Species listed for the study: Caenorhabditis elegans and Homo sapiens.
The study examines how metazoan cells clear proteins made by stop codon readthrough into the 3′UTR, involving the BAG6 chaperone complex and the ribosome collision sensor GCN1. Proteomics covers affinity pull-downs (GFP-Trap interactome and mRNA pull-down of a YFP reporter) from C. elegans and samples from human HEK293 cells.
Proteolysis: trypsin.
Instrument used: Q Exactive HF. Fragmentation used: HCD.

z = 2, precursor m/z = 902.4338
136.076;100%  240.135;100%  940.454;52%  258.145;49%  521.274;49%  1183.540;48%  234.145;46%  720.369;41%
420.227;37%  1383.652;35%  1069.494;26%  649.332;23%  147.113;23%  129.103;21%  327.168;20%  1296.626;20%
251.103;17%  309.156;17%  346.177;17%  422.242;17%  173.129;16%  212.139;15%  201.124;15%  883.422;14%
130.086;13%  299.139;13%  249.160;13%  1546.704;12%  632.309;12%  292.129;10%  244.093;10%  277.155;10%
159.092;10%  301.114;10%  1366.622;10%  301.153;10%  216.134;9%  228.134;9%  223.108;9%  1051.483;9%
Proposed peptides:
1. GSIYSLNEGYAQTWSK (prob. 99%)
Precursor error: +3.1 ppm
Organism: Caenorhabditis elegans
Observed mass: 1802.853 Da
Residues the ladder does not order: G1-I3
Assignments: 129.103 [y1-H2O]; 130.086 [y1-NH3]; 136.076 [imm(Y)]; 147.113 [y1]; 159.092 [imm(W)]; 173.129 [int SI-CO]; 201.124 [int SI]; 216.134 [y2-H2O]; 223.108 [int YS-CO]; 228.134 [int LN]; 234.145 [y2]; 240.135 [b3-H2O]; 244.093 [int NE]; 249.160 [int IY-CO]; 251.103 [int YS]; 258.145 [b3]; 277.155 [int IY]; 292.129 [int GYA]; 301.114 [int NEG]; 301.153 [int AQT]; 420.227 [y3]; 521.274 [y4]; 632.309 [y5-NH3]; 649.332 [y5]; 720.369 [y6]; 883.422 [y7]; 940.454 [y8]; 1051.483 [y9-H2O]; 1069.494 [y9]; 1183.540 [y10]; 1296.626 [y11]; 1366.622 [b13-H2O]; 1383.652 [y12]; 1546.704 [y13]